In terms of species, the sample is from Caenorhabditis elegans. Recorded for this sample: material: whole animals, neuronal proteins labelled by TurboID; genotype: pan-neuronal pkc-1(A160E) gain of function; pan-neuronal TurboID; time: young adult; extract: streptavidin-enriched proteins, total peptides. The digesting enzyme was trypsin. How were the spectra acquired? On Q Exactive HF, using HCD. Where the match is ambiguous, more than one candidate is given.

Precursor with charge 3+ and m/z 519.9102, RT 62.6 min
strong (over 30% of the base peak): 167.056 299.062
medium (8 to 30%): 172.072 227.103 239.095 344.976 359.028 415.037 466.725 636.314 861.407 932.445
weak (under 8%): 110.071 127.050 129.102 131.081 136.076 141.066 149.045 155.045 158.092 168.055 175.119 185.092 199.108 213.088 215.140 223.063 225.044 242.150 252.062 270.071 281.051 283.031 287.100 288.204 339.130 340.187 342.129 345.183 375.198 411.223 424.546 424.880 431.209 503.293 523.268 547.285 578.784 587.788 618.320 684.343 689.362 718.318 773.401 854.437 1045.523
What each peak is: y1 +R (175.12), y3 +AE (375.20), y4 +K (503.29), y5 +D (618.32), y6 +A (689.36), y6++ (345.18), y8 +GD (861.41), y8++ (431.21), y9 +A (932.45), y9++ (466.73), y10 +L (1045.52), y10++ (523.27), y11++ +E (587.79), y12++ +P (636.31), y12+++ (424.55), b2 +GN (172.07), b3 +D (287.10), y1-NH3 (158.09), y11-H2O++ (578.78), b2-NH3 (155.05), b3-NH3 (270.07), int(LAG) (242.15), int(PEL) (340.19), int(DPE) (342.13), int(PELA) (411.22), y12+++ isotope (424.88)
Candidates, best first:
* GNDPELAGDADKAER [confident]
Modifications: none | Elemental formula: C62H100N20O27 | Monoisotopic mass: 1556.7067 Da | Mass error: +1.3 ppm | Matched intensity: 32% | Cleavages seen: 11 of 14 | Protein match: Eukaryotic translation initiation factor 3 subunit B (eif-3.B, Q9XWI6) | Residues: 188-202 | Neutral mass: 1556.709 Da | Residues the ladder does not order: G1-N2, G8-D9, A13-E14